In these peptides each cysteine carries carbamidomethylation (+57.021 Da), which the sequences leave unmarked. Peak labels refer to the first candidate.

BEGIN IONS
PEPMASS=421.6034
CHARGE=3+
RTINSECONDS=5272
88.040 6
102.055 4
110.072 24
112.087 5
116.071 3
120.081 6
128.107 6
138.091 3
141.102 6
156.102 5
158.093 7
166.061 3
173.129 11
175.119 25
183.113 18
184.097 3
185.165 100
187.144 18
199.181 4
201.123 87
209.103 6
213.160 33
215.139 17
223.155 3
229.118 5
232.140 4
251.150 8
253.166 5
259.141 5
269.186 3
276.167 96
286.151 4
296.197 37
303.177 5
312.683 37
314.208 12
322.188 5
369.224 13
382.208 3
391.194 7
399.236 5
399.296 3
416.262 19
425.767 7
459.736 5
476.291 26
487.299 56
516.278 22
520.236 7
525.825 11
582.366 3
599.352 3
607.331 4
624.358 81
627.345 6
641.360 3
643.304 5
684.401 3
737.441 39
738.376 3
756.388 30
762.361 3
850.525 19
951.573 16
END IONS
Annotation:
175.119 y1 +R
303.177 y2 +Q
416.262 y3 +L
487.299 y4 +A
624.358 y5 +H
312.683 y5^2
737.441 y6 +L
369.224 y6^2
850.525 y7 +L
425.767 y7^2
951.573 y8 +T
476.291 y8^2
525.825 y9^2 +V
582.366 y10^2 +L
213.160 b2 +VL
158.093 y1-NH3
286.151 y2-NH3
399.236 y3-NH3
607.331 y5-NH3
185.165 a2
173.129 int VT-CO
183.113 int VT-H2O
187.144 int TL-CO
201.123 int VT
209.103 int HA
215.139 int TL
223.155 int LH-CO
251.150 int LH
296.197 int LVT-H2O
314.208 int LVT
322.188 int LHA
110.072 H immonium
112.087 R-NH3 immonium
Best match: VLVTLLHALQR, probability 0.99
Mods: none | Backbone bonds with an ion: 10 of 10 | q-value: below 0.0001

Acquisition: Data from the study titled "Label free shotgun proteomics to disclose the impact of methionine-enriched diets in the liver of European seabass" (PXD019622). Species of origin: Dicentrarchus labrax. Sample details: material: liver; time: 85 days of feeding. The digesting enzyme was trypsin. Analysis was carried out on Q Exactive.